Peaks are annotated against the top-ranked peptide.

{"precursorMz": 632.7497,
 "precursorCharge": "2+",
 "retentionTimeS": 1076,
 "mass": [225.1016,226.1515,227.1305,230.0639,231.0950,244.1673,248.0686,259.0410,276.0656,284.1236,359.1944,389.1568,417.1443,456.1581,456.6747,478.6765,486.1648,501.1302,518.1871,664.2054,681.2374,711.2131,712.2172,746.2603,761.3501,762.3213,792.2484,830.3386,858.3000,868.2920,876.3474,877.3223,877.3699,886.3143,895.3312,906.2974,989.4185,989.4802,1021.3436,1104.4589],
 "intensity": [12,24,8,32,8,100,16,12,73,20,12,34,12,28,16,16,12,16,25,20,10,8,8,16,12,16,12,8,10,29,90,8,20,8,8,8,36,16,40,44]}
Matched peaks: 244.1673 is y2, 359.1944 is y3, 876.3474 is y7, 989.4185 is y8, 1104.4589 is y9, 276.0656 is b2, 664.2054 is b5, 906.2974 is b7, 1021.3436 is b8, 486.1648 is b4-H2O, 248.0686 is a2
Candidate sequences:
1. C(cam)DIDC(cam)QNDPK (99%)
Modified residues: carbamidomethylation on C1 and carbamidomethylation on C5; Chemical formula: C48H77N15O21S2; Backbone bonds with an ion: 6 of 9; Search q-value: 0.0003; Stretches of unproven order: D4-C5, Q6-N7, P9-K10

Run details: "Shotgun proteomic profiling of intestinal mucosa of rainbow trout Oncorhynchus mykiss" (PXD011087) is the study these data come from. Species sampled: Oncorhynchus mykiss. Experimental condition: material: posterior intestinal mucosa; treatment: Yersinia ruckeri biotype 2 (A7959-11) bath exposure; time: 3 days post exposure; extract: FASP tryptic digest. Proteins were cut into peptides with trypsin. Acquired on TripleTOF 5600.